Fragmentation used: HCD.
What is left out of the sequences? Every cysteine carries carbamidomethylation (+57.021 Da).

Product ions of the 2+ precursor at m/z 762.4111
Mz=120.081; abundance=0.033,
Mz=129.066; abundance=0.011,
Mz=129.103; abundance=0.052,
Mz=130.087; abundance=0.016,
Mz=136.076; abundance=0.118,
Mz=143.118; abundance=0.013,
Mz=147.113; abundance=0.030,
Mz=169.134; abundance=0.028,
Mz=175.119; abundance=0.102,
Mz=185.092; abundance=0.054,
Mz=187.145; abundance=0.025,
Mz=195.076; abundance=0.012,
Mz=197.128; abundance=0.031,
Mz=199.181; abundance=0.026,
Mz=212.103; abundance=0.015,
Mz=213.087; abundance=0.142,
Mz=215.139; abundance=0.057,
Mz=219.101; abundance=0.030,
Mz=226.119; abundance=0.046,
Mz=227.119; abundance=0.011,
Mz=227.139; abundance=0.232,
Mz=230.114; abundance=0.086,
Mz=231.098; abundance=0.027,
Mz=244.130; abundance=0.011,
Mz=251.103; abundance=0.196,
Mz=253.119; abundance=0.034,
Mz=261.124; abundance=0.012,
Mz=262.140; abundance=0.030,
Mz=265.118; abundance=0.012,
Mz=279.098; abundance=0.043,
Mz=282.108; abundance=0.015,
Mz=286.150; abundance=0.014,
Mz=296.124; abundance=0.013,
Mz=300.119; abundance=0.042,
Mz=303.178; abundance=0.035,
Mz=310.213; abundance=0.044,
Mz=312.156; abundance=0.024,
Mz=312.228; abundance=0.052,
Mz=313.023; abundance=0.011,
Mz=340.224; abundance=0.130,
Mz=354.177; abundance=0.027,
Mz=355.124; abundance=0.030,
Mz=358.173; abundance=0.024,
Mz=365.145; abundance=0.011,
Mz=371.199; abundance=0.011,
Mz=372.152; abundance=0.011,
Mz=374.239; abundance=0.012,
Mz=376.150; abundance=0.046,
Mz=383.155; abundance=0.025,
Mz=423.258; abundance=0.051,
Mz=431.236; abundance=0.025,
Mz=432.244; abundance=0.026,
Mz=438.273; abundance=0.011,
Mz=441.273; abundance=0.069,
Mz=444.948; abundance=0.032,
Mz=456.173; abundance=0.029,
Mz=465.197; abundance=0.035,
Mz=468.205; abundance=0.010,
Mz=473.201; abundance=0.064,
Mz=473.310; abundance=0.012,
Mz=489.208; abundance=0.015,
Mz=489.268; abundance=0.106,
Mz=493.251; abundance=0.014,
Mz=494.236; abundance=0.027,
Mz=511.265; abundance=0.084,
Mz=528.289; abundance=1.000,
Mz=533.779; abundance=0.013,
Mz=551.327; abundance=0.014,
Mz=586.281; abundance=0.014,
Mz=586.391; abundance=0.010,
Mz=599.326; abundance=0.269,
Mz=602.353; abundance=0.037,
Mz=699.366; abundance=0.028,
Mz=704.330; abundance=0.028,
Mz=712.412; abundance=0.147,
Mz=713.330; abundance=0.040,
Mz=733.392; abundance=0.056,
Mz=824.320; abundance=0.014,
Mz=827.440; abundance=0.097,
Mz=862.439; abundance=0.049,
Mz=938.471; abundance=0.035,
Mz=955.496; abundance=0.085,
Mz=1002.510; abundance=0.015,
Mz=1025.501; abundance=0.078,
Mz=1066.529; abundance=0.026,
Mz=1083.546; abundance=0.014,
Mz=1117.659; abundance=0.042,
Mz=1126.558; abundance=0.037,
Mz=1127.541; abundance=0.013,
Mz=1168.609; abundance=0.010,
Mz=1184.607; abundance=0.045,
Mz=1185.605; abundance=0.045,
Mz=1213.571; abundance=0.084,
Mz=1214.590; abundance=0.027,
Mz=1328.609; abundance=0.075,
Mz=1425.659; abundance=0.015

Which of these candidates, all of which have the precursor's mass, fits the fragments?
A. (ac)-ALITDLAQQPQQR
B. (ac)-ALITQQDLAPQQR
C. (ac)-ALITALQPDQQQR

The peptide is (ac)-ALITQQDLAPQQR (B).

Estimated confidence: very strong
Fragment assignments: y1 = 175.119 | int. IT-CO = 187.145 | int. IT-H2O = 197.128 | int. TQ-H2O = 212.103 | int. IT = 215.139 | int. PQ = 226.119 | b2 = 227.139 | int. TQ = 230.114 | y2-NH3 = 286.150 | y2 = 303.178 | a3 = 312.228 | b3 = 340.224 | int. PQQ = 354.177 | int. TQQ = 358.173 | int. QQD = 372.152 | b4-H2O = 423.258 | y3 = 431.236 | b4 = 441.273 | int. TQQD = 473.201 | y4-NH3 = 511.265 | y4 = 528.289 | y5 = 599.326 | y6 = 712.412 | y7 = 827.440 | y8-NH3 = 938.471 | y8 = 955.496 | y9-NH3 = 1066.529 | y9 = 1083.546 | y10 = 1184.607 | y10 13C = 1185.605